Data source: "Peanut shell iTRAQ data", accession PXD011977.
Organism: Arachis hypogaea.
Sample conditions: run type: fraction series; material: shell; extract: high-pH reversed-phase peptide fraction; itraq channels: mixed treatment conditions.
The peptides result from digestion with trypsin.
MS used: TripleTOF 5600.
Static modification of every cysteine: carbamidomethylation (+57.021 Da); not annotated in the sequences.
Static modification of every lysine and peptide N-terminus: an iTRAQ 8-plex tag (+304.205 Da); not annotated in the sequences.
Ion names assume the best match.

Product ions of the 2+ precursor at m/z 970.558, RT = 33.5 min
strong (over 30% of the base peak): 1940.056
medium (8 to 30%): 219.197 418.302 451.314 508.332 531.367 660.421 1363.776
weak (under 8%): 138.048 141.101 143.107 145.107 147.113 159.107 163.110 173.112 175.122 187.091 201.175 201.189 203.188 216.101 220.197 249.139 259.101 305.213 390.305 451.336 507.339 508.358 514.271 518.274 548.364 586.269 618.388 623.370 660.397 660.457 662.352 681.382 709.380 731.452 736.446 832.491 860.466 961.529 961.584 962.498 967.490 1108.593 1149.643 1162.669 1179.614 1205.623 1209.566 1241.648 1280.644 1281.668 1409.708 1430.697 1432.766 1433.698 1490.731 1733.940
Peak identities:
418.302 → b_1
451.314 → y_1
508.332 → y_2
660.421 → b_3
731.452 → b_4
736.446 → y_4
305.213 → whole tag
623.370 → y_3
1280.644 → y_9
961.529 → parent-H2O²⁺
962.498 → y_6-NH3
1409.708 → y_10
390.305 → a_1
1432.766 → b_10
1108.593 → y_7
Interpretation: IIEATEQDIDGK (firm, 99%)
PTMs: only the fixed ones
Formula: C70[13C]14H142N20[15N]2O29
Monoisotopic mass: 1939.0723 Da
Share of listed intensity explained: 24%
Bond coverage: 9 of 11
Source protein: PsbP C-terminal domain-containing protein (Ahy_A04g017221, A0A445DAB3)
Protein positions: 170-181
Precursor neutral mass: 1939.101 Da